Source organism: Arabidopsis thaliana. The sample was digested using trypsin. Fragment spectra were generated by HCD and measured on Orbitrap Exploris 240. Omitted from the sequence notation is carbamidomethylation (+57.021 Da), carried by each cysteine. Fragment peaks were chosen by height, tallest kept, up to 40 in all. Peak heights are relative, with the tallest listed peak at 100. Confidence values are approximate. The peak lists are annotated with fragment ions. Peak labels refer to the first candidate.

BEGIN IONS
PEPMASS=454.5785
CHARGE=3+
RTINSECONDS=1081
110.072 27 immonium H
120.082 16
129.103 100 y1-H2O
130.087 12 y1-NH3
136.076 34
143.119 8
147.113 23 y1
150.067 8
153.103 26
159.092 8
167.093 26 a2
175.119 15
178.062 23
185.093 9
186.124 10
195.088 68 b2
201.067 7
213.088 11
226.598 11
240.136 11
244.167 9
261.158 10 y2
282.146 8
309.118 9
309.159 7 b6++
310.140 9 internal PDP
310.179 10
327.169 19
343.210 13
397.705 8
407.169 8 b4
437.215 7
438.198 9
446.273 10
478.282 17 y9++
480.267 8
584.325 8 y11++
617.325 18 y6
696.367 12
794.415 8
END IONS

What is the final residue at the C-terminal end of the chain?
Lysine, i.e. K.

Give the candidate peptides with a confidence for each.
GHPDPLKGDALNK
ID confidence: 99%
Lower-ranked matches: n/a